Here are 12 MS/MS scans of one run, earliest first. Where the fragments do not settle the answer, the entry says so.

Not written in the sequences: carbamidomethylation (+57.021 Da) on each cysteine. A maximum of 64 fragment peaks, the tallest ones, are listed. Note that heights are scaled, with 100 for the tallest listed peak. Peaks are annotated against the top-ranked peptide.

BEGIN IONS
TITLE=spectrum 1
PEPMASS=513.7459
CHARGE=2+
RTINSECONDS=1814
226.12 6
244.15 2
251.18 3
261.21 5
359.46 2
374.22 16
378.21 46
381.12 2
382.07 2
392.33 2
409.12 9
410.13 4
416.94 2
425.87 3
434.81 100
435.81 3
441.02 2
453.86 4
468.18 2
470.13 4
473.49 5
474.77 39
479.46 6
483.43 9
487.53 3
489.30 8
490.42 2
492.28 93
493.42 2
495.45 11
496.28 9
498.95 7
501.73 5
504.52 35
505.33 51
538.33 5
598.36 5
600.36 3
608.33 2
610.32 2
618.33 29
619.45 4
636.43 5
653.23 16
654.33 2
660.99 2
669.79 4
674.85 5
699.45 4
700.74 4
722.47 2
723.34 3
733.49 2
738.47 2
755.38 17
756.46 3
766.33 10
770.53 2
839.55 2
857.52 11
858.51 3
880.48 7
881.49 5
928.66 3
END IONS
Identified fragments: 261.21 [y2 +NK], 374.22 [y3 +I], 489.30 [y4 +D], 618.33 [y5 +E], 755.38 [y6 +H], 378.21 [y6 2+], 434.81 [y7 2+ +I], 409.12 [b3 +(carb)-DIH], 538.33 [b4 +E], 653.23 [b5 +D], 766.33 [b6 +I], 880.48 [b7 +N], 600.36 [y5-H2O], 504.52 [prec-H2O 2+], 490.42 [y4 isotope], 619.45 [y5 isotope], 654.33 [b5 isotope], 756.46 [y6 isotope], 881.49 [b7 isotope]
Suggested sequence: (carb)-DIHEDINK [moderate, 80%]

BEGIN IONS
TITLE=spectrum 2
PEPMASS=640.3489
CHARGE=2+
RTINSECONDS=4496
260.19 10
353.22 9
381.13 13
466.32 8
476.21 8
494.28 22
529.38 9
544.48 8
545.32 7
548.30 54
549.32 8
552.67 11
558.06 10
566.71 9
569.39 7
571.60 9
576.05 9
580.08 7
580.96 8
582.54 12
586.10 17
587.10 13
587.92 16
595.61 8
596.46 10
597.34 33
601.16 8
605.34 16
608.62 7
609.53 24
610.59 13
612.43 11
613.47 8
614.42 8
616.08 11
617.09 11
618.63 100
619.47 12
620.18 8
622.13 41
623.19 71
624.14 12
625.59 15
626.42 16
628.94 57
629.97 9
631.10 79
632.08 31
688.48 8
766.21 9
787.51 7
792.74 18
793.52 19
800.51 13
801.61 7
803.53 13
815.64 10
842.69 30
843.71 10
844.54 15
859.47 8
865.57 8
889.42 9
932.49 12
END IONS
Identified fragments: 260.19 [y2 +LK], 803.53 [y7], 932.49 [y8 +E], 548.30 [y9 2+ +Y], 614.42 [y6-H2O], 631.10 [prec-H2O 2+]
Suggested sequence: ALYEK(carb)SGLDLK [moderate, 80%]; or ALYEKSGLDLK(carb) [very weak, 5%]
Localization is not certain.
From protein: Uncharacterized protein YusI (yusI, O32175) | Taxon: Bacillus subtilis

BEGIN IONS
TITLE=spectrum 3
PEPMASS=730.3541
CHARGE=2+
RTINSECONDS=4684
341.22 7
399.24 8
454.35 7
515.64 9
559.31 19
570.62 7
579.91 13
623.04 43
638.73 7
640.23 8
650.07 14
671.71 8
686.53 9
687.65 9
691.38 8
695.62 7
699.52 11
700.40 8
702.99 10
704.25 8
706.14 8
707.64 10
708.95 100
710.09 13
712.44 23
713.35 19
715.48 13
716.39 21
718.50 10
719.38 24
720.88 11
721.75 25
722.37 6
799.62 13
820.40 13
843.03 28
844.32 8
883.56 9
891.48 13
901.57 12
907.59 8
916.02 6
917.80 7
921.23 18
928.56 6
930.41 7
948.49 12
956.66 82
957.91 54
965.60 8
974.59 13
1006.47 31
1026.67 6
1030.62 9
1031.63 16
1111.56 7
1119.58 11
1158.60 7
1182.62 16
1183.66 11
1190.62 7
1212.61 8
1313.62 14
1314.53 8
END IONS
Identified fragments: 686.53 [y6], 1026.67 [y9 +ALR], 623.04 [y11 2+ +AF], 948.49 [b9], 1111.56 [b10 +Y], 1182.62 [b11 +A], 1313.62 [b12 +M], 844.32 [b8-NH3], 930.41 [b9-H2O], 1183.66 [b11 isotope], 1314.53 [b12 isotope]
Suggested sequence: (carb)-GDAFALRSSYAMK [very weak, 25%]

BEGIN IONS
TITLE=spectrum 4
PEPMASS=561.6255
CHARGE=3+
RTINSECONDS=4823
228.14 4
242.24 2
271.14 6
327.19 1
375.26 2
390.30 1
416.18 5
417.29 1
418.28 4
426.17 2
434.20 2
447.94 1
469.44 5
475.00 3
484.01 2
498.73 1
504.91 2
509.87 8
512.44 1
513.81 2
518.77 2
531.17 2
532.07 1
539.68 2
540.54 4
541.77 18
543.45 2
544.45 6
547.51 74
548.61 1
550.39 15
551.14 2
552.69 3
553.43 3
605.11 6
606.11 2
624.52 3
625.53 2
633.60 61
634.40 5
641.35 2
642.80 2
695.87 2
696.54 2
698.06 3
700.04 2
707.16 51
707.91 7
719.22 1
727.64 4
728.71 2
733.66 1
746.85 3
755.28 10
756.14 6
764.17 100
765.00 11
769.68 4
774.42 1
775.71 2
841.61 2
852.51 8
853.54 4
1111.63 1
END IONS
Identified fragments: 416.18 [y3 +LRK], 469.44 [y7 2+], 518.77 [y8 2+ +V], 547.51 [y9 2+ +G], 605.11 [y10 2+ +D], 633.60 [y11 2+ +G], 707.16 [y12 2+ +F], 764.17 [y13 2+ +N], 271.14 [b2 +(carb)-IN], 418.28 [b3 +F], 755.28 [y13-H2O 2+ or y13-NH3 2+], 417.29 [y3 isotope]
Suggested sequence: (carb)-INFGDGVSRYDLRK [strong, 85%]
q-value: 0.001 | From protein: Ferric uptake regulation protein (fur, P54574) | Taxon: Bacillus subtilis

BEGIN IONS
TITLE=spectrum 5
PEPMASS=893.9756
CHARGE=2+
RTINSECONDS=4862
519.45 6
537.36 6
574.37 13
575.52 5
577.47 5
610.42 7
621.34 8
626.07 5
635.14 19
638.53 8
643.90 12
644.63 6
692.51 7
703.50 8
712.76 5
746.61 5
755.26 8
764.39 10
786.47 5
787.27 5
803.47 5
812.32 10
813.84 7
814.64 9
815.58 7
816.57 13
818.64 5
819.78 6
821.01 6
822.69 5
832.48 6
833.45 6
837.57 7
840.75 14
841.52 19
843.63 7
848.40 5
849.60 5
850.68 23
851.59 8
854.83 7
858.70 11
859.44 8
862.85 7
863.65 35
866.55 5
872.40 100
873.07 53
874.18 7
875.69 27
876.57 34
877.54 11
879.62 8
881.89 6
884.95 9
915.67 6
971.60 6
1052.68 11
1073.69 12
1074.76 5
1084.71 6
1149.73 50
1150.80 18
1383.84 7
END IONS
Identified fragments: 574.37 [y6], 703.50 [y7 +E], 816.57 [y8 +L], 915.67 [y9 +V], 1052.68 [y10 +H], 1149.73 [y11 +P], 643.90 [y12 2+ +H], 786.47 [y15 2+ +VAD], 638.53 [b6], 872.40 [b8 +PH], 971.60 [b9 +V], 1084.71 [b10 +L], 635.14 [y12-H2O 2+], 610.42 [a6], 884.95 [prec-H2O 2+], 1150.80 [y11 isotope]
Suggested sequence: (carb)-ATVADHPHVLEGIGSLK [moderate, 65%]

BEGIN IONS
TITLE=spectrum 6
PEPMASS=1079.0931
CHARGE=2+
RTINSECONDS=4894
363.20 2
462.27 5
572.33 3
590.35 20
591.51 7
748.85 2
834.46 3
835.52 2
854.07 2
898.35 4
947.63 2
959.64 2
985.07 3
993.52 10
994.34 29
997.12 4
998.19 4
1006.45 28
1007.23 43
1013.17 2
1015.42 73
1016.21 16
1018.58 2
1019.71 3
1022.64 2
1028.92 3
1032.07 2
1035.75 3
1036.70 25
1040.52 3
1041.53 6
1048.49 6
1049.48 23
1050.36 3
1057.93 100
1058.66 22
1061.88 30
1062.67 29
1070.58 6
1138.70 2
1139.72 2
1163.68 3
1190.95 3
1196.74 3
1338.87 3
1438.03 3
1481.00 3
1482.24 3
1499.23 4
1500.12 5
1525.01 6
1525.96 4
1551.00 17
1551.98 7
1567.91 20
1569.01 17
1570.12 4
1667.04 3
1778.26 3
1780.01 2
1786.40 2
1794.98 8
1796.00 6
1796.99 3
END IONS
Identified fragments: 590.35 [y5], 1019.71 [y9], 1794.98 [y17], 363.20 [b2 +(carb)-YR], 1138.70 [b10], 1338.87 [b12 +TV], 1567.91 [b14 +ND], 1006.45 [b18 2+], 572.33 [y5-H2O], 1022.64 [b9-NH3], 1551.00 [b14-NH3], 591.51 [y5 isotope], 1569.01 [b14 isotope], 1796.00 [y17 isotope]
Suggested sequence: (carb)-YRPQAPIVAVTVNDSISRK [weak, 40%]

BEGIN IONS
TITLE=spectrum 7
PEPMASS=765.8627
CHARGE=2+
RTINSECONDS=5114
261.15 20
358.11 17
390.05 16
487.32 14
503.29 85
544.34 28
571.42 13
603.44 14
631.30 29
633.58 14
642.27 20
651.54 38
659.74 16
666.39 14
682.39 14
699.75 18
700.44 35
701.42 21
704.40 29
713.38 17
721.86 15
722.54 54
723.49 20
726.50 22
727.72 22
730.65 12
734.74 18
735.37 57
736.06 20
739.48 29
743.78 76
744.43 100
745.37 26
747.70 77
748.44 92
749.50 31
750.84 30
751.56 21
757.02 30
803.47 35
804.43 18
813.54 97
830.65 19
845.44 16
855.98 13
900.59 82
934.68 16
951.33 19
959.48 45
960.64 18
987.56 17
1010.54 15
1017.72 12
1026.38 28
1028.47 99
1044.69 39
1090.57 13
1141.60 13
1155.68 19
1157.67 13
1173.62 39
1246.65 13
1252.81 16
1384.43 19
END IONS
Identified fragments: 261.15 [y2 +NK], 503.29 [y4 +LE], 813.54 [y7 +PNV], 900.59 [y8 +S], 987.56 [y9 +S], 1044.69 [y10 +G], 1173.62 [y11 +E], 651.54 [y12 2+ +Q], 358.11 [b2 +(carb)-WQ], 487.32 [b3 +E], 544.34 [b4 +G], 631.30 [b5 +S], 1028.47 [b9], 1141.60 [b10 +L], 1155.68 [y11-H2O], 1010.54 [b9-H2O], 757.02 [prec-H2O 2+]
Suggested sequence: (carb)-WQEGSSPNVLENK [strong, 90%]
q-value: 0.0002 | From protein: Benzaldehyde dehydrogenase YfmT (yfmT, O06478) | Taxon: Bacillus subtilis

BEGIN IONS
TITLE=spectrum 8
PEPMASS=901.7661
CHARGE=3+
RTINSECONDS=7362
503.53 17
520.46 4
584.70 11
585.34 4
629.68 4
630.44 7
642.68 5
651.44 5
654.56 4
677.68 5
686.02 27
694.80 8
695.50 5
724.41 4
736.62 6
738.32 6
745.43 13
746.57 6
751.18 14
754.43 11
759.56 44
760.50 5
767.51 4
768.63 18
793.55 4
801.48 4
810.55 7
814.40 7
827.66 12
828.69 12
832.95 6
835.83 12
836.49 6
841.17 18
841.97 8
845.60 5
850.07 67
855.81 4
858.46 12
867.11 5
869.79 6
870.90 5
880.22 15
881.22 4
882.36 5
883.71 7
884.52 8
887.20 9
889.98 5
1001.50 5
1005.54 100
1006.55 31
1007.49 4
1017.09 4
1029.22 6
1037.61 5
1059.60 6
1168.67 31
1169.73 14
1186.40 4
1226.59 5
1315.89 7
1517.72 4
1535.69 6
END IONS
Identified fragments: -
Suggested sequence: no reliable match

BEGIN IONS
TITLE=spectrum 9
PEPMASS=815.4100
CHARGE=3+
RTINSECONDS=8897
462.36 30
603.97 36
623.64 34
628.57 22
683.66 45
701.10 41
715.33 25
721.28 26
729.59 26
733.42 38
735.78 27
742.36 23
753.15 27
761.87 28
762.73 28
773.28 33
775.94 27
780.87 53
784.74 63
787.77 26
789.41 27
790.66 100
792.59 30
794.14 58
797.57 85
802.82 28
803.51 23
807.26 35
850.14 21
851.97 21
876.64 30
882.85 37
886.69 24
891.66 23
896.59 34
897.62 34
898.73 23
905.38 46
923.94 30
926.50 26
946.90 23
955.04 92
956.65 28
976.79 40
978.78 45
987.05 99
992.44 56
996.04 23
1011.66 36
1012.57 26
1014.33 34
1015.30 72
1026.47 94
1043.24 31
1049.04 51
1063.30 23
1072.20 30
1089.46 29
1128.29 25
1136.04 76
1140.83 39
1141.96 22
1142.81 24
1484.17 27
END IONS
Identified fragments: 891.66 [y17 2+], 992.44 [y20 2+ +GSG], 1049.04 [y21 2+ +I], 462.36 [b4], 761.87 [b15 2+], 1015.30 [b20 2+], 1136.04 [b22 2+ +LQ], 926.50 [a9]
Suggested sequence: (carb)-FSAIGSGYQGGLARIATDYGLQVG [very weak, 35%]

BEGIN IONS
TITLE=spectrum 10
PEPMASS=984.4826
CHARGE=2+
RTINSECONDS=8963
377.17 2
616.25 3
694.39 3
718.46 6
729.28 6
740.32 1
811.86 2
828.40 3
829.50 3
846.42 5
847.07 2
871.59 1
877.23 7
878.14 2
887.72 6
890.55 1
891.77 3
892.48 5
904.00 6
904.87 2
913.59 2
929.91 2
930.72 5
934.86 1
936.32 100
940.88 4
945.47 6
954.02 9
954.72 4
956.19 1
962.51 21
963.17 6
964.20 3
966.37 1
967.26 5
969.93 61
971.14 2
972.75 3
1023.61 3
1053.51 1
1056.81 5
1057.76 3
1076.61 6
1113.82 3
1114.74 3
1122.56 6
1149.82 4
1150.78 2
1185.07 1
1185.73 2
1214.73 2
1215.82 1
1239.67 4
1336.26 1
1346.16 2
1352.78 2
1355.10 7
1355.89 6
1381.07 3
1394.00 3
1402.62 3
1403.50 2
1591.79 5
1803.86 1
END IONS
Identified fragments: 718.46 [y6], 846.42 [y7 +Q], 945.47 [y8 +V], 1076.61 [y9 +M], 1239.67 [y10 +Y], 616.25 [b6], 729.28 [b7 +L], 892.48 [b8 +Y], 1023.61 [b9 +M], 1122.56 [b10 +V], 1591.79 [b14], 828.40 [y7-H2O], 1803.86 [b16-H2O]
Suggested sequence: (carb)-VVGDMALYMVQNNLTEK [weak, 40%]

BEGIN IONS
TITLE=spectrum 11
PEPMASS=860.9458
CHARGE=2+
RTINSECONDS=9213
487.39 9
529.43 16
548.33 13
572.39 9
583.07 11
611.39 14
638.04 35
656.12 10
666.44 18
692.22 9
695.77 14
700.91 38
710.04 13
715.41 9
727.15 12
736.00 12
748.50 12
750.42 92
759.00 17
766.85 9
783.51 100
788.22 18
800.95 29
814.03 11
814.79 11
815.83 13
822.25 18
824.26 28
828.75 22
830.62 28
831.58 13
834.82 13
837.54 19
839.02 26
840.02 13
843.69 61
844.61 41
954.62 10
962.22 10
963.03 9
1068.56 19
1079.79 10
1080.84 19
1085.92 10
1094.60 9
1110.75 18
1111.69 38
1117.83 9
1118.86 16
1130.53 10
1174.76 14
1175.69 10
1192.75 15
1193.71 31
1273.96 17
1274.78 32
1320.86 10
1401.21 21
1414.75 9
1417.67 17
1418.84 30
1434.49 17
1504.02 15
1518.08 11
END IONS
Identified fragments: 611.39 [y6], 1192.75 [y11], 1320.86 [y12 +K], 529.43 [b4], 1110.75 [b9], 1273.96 [b10 +Y], 1417.67 [b12 +GS]
Suggested sequence: (carb)-IIMKPLEELYGSVEG [weak, 40%]

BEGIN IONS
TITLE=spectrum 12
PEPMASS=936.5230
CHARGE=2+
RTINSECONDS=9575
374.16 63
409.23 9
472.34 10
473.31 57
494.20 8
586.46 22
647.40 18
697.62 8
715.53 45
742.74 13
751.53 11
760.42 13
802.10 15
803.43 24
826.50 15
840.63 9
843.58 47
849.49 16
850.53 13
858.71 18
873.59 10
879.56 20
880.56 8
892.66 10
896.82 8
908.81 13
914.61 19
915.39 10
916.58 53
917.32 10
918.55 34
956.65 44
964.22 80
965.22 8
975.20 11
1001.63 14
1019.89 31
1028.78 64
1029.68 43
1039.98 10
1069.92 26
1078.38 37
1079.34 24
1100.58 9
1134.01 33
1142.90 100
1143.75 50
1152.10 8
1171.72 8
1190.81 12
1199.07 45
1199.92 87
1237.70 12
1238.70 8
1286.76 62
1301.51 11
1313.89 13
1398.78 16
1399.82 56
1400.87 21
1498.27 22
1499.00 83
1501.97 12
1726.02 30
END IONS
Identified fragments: 374.16 [y3 +NLK], 473.31 [y4 +V], 586.46 [y5 +L], 715.53 [y6 +E], 843.58 [y7 +Q], 956.65 [y8 +L], 1313.89 [y11 +DEI], 1400.87 [y12 +S], 1501.97 [y13 +T], 751.53 [y13 2+], 802.10 [y14 2+ +T], 858.71 [y15 2+ +I], 472.34 [b4], 803.43 [b7 +SDE], 916.58 [b8 +I], 1286.76 [b11 +LQE], 1399.82 [b12 +L], 1499.00 [b13 +V], 1726.02 [b15 +NL], 826.50 [y7-NH3], 1001.63 [a9]
Suggested sequence: (carb)-IITTSDEILQELVNLK [strong, 90%]
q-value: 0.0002 | From protein: Flagellar basal-body rod protein FlgG (flgG, P23446) | Taxon: Bacillus subtilis

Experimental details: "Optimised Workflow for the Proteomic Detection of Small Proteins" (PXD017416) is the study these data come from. Sample from Bacillus subtilis subsp. subtilis str. 168. Cells sonicated; optional small-protein enrichment on 8.5 nm pore styrene-divinylbenzene resin; TCEP/iodoacetamide; digestion with trypsin, Lys-C or Arg-C (RapiGest in main experiment); C18 tips; nanoLC C18 20 cm; top20 CID on Orbitrap Elite or top10 HCD on Q Exactive. The sample: strain: 168 trp+; material: cells; extract: Lys-C digest; method: LTQ Orbitrap Elite, CID. The digestion used trypsin. Precursor fragmentation: CID. Fragment masses are of low resolution, good to about 0.5 m/z.